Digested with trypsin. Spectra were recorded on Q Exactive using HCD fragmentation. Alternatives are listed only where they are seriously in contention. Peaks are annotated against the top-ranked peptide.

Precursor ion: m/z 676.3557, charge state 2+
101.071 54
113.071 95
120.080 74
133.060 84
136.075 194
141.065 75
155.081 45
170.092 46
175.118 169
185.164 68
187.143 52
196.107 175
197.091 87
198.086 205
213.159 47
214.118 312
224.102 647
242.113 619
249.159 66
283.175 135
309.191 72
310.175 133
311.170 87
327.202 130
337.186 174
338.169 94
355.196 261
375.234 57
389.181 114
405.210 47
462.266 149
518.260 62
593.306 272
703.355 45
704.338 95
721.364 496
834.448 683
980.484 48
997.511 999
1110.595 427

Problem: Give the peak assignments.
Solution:
m/z 175.118: y1+
m/z 375.234: y3+
m/z 462.266: y4+
m/z 593.306: y5+
m/z 721.364: y6+
m/z 834.448: y7+
m/z 997.511: y8+
m/z 1110.595: y9+
m/z 141.065: b1+
m/z 242.113: b2+
m/z 355.196: b3+
m/z 518.260: b4+
m/z 703.355: y6-H2O+
m/z 704.338: y6-NH3+
m/z 980.484: y8-NH3+
m/z 224.102: b2-H2O+
m/z 337.186: b3-H2O+
m/z 338.169: b3-NH3+
m/z 113.071: a1+
m/z 214.118: a2+
m/z 327.202: a3+
m/z 405.210: int YLQ
m/z 101.071: imm Q
m/z 136.075: imm Y

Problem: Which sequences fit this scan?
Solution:
  [Delta:H(2)C(2)]-NTLYLQMSSLR, probability 0.90

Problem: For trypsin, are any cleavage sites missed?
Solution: Zero.

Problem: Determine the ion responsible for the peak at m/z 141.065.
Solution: m/z 141.065: b1+, the first residue (N), charge 1+.

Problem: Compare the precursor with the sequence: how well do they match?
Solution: The calculated m/z is 676.3556, so the error is +0.2 ppm.